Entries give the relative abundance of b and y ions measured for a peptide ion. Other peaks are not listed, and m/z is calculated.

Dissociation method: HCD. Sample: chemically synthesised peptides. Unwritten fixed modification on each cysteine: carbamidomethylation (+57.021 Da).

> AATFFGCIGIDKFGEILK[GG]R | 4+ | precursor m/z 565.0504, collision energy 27
143.08	9	b2
175.12	4	y1
244.13	8	b3
265.67	3	y3^2
322.22	3	y4^2
391.20	3	b4
417.26	12	y2
501.63	3	y12^3
530.34	20	y3
552.83	5	y8^2
554.97	2	y13^3
610.34	16	y9^2
623.00	6	y15^3
643.42	6	y4
666.89	22	y10^2
672.02	5	y16^3
695.40	100	y11^2
705.71	3	y17^3
751.94	26	y12^2
755.32	5	b7
772.47	3	y5
829.49	9	y6
831.95	6	y13^2
860.46	22	y14^2
934.00	21	y15^2
976.56	5	y7

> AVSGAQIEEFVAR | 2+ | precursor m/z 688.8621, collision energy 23
171.11	33	b2
175.12	7	y1
246.16	19	y2
258.14	15	b3
315.17	6	b4
345.22	11	y3
386.20	22	b5
492.29	15	y4
496.26	11	y8^2
514.26	20	b6
531.78	5	y9^2
560.29	4	y10^2
603.81	100	y11^2
621.34	18	y5
627.35	18	b7
653.34	7	y12^2
750.38	61	y6
756.39	4	b8
863.46	47	y7
885.43	3	b9
991.52	35	y8
1032.50	3	b10
1062.56	9	y9
1119.58	16	y10
1131.57	3	b11
1206.61	34	y11

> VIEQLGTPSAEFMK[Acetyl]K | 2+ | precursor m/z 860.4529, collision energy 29
147.11	3	y1
213.16	30	b2
317.22	16	y2
342.20	10	b3
448.26	11	y3
470.26	24	b4
490.25	7	y8^2
583.34	9	b5
595.33	19	y4
640.37	2	b6
724.37	7	y5
741.41	2	b7
795.41	5	y6
882.44	7	y7
925.50	2	b9
979.49	100	y8
1080.54	15	y9
1137.56	72	y10
1250.64	26	y11
1378.70	3	y12
1507.75	6	y13

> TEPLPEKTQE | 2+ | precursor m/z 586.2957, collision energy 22
148.06	1	y1
231.10	17	b2
328.15	3	b3
366.18	3	y6^2
441.23	6	b4
471.25	100	y8^2
512.77	1	b9^2
731.36	25	y6
941.49	15	y8

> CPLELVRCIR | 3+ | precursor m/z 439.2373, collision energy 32
175.12	9	y1
258.09	1	b2
288.20	1	y2
302.67	2	y4^2
352.21	5	y5^2
371.17	3	b3
408.75	23	y6^2
434.74	1	b7^2
448.23	4	y3
473.27	45	y7^2
529.81	94	y8^2
578.34	100	y9^2

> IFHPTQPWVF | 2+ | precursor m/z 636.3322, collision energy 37
166.09	43	y1
261.16	2	b2
265.15	16	y2
362.69	10	b6^2
398.22	100	b3
411.22	3	b7^2
495.27	4	b4
548.29	2	y4
596.32	11	b5
724.38	98	b6
821.43	8	b7
1007.51	12	b8

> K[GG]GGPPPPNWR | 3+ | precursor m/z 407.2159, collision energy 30
175.12	12	y1
227.62	15	b4^2
276.15	6	b5^2
300.17	5	b2
335.18	3	y5^2
357.19	49	b3
361.20	4	y2
383.70	2	y6^2
454.24	71	b4
475.24	6	y3
551.29	16	b5
572.29	100	y4
669.35	38	y5
766.40	7	y6

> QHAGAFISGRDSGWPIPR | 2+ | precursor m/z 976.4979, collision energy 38
175.12	40	y1
266.12	36	b2
272.17	56	y2
337.16	18	b3
482.31	34	y4
612.29	8	b6
725.41	6	y6
812.44	100	y7
843.94	19	y16^2
912.47	9	y17^2
927.47	7	y8
1140.55	48	b11

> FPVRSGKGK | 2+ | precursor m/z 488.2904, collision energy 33
147.11	28	y1
204.13	35	y2
245.13	10	b2
389.25	2	y4
414.76	100	y8^2
476.28	5	y5
500.30	5	b4
587.33	2	b5
632.38	6	y6
644.35	7	b6
731.45	36	y7
772.45	34	b7
828.51	42	y8

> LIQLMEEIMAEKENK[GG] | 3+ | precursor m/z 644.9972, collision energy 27
227.18	81	b2
261.16	59	y1
355.23	48	b3
468.32	14	b4
482.23	25	y7^2
599.36	14	b5
603.30	13	y9^2
632.34	20	y4
667.82	16	y10^2
733.34	37	y11^2
761.38	58	y5
789.88	39	y12^2
832.42	92	y6
836.92	15	b14^2
853.91	100	y13^2
857.44	36	b7
910.45	31	y14^2
963.46	88	y7
970.53	19	b8
1076.54	27	y8
1334.63	15	y10

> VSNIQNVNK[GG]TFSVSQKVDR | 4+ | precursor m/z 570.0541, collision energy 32
175.12	45	y1
187.11	43	b2
290.15	18	y2
301.15	18	b3
366.70	26	y6^2
389.21	32	y3
416.24	14	y7^2
459.75	26	y8^2
470.26	9	y11^3
508.27	12	y12^3
517.31	40	y4
533.29	48	y9^2
542.29	9	b5
583.81	53	y10^2
621.99	7	y15^3
645.37	27	y5
656.34	16	b6
659.69	13	y16^3
663.36	14	b17^3
704.88	41	y11^2
726.71	15	y18^3
732.40	100	y6
761.90	84	y12^2
811.44	50	y13^2
831.47	32	y7
868.46	88	y14^2
869.45	30	b8
918.50	86	y8
932.49	57	y15^2
989.03	13	y16^2
1065.57	55	y9
1166.62	53	y10

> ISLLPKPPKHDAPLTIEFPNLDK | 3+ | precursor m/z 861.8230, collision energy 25
201.12	9	b2
314.21	27	b3
427.29	18	b4
586.32	18	y5
613.87	18	b11^2
643.85	9	y11^2
649.39	27	b12^2
754.45	18	b14^2
805.41	27	y14^2
926.04	18	b17^2
966.51	36	y17^2
1076.56	18	y9
1079.09	100	y19^2
1286.70	36	y11
1357.74	9	y12